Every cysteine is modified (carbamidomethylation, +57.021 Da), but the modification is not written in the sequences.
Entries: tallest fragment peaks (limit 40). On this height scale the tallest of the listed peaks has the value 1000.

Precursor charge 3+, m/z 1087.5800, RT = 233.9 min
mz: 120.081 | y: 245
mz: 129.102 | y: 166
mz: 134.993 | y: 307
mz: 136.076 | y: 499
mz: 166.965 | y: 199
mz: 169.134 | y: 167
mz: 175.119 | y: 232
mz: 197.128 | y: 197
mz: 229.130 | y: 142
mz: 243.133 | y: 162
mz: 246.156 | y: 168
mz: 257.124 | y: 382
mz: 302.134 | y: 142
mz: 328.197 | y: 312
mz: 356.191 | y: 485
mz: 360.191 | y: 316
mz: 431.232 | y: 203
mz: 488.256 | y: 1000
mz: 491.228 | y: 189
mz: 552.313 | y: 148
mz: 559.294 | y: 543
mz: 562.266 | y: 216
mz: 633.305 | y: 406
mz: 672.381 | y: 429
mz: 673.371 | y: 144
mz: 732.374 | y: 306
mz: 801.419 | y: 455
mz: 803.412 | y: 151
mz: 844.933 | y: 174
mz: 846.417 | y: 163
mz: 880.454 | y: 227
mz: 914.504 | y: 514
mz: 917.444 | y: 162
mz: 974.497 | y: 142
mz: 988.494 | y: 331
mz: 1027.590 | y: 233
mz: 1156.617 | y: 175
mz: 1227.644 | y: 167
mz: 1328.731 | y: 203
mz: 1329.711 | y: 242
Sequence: (+42.01)-ERVGAGAPVYMAAVLEYLTAEILELAGNAAR
Confidence: 0.90
Calculated mass: 3259.6911 Da
Matched intensity: 68%
Bonds covered: 11 of 30
Ion assignments: {"136.076": "Imm-Y", "169.134": "int. PV-CO", "175.119": "y1", "197.128": "int. PV", "229.130": "y2-NH3", "243.133": "int. LE", "246.156": "y2", "257.124": "int. NAA", "302.134": "int. TAE", "356.191": "int. LAGN", "360.191": "int. PVY", "431.232": "y4", "488.256": "y5", "491.228": "int. PVYM", "559.294": "y6", "562.266": "int. PVYMA", "633.305": "int. PVYMAA", "672.381": "y7", "801.419": "y8", "914.504": "y9", "1027.590": "y10", "1156.617": "y11", "1328.731": "y13"}

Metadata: The sample originates from Homo sapiens. Fragmentation technique: HCD.